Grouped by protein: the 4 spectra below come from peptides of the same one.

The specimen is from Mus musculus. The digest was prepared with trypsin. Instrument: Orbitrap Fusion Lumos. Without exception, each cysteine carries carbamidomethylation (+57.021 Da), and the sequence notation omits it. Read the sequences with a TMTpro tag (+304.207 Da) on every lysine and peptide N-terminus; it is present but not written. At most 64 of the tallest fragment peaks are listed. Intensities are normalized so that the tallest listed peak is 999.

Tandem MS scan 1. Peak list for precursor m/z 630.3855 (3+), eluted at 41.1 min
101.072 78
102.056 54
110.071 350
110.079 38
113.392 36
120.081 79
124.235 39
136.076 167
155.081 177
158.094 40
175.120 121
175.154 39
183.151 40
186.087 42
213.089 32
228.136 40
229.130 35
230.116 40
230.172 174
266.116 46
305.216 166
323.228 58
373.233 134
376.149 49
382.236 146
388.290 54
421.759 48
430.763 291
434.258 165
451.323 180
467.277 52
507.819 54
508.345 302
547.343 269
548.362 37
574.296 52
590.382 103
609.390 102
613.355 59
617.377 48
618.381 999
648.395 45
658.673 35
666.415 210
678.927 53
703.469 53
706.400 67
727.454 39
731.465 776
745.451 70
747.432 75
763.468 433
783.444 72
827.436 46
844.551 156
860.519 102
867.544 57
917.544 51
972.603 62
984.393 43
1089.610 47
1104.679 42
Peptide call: ELAIIQGPPGTGK
ID confidence: 0.99
Peak identities: {"y1 +K": 451.323, "y2 +G": 508.345, "y3 +T": 609.390, "y4 +G": 666.415, "y5 +P": 763.468, "y5(2+)": 382.236, "y6 +P": 860.519, "y6(2+)": 430.763, "y7 +G": 917.544, "b1 +E": 434.258, "b2 +L": 547.343, "b3 +A": 618.381, "b4 +I": 731.465, "b5 +I": 844.551, "b6 +Q": 972.603, "y4-18": 648.395, "y5-18": 745.451, "y5-18(2+)": 373.233, "y6-18(2+)": 421.759, "a3": 590.382, "a4": 703.469, "int. GP": 155.081, "int. QG-28": 158.094, "int. QG": 186.087, "Imm-Q": 101.072, "Imm-E": 102.056, "cleaved tag": 305.216}

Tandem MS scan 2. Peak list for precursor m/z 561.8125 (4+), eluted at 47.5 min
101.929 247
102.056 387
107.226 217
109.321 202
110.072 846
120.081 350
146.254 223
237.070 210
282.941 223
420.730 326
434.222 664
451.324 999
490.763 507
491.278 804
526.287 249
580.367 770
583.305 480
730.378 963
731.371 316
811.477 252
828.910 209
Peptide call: FYDHLANLEGSLEK
ID confidence: 0.99
Peak identities: {"y1 +K": 451.324, "y2 +E": 580.367, "b3 +FYD": 730.378, "b4(2+) +H": 434.222, "b5(2+) +L": 490.763, "b6(2+) +A": 526.287, "b7(2+) +N": 583.305, "Imm-E": 102.056, "Imm-H": 110.072, "Imm-F": 120.081}

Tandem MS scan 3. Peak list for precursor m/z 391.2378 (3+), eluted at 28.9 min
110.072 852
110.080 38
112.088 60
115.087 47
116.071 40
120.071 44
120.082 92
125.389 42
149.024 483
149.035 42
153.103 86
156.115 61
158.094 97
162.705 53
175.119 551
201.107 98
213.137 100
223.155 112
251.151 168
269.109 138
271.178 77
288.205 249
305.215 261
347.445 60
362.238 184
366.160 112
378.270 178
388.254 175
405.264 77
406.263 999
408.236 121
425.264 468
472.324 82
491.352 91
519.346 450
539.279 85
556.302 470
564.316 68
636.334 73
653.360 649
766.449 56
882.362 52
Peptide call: TLPMHLR
ID confidence: 0.99
Peak identities: {"y1 +R": 175.119, "y2 +L": 288.205, "y3 +H": 425.264, "y3(2+)": 213.137, "y4 +M": 556.302, "y5 +P": 653.360, "y6 +L": 766.449, "b1 +T": 406.263, "b2 +L": 519.346, "y1-17": 158.094, "y2-17": 271.178, "y3-17": 408.236, "y4-17": 539.279, "y5-17": 636.334, "a1": 378.270, "a2": 491.352, "int. HL-28": 223.155, "int. HL": 251.151, "int. MH": 269.109, "int. PMH": 366.160, "Imm-H": 110.072, "Imm-R-17": 112.088, "cleaved tag": 305.215}

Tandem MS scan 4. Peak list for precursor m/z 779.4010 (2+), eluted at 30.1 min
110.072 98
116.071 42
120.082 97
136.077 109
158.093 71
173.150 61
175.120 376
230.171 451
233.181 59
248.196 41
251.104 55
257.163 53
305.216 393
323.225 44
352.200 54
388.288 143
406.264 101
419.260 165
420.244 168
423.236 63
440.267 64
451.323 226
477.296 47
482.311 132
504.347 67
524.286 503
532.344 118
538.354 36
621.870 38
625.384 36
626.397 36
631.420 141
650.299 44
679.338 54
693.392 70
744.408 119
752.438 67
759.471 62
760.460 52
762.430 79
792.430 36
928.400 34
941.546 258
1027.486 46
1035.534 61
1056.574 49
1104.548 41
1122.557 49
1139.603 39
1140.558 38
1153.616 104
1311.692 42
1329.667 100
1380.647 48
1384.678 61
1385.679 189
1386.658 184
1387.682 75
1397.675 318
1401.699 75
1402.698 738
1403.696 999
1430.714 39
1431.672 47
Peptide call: NIVQCDSYVR
ID confidence: 0.90
Peak identities: {"y1 +R": 175.120, "y4 +SYV": 524.286, "b1 +N": 419.260, "b2 +I": 532.344, "b3 +V": 631.420, "b4 +Q": 759.471, "y1-17": 158.093, "y2-17": 257.163, "a2": 504.347, "Imm-Y": 136.077, "cleaved tag": 305.216}

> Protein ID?
NFX1-type zinc finger-containing protein 1 (Znfx1, Q8R151).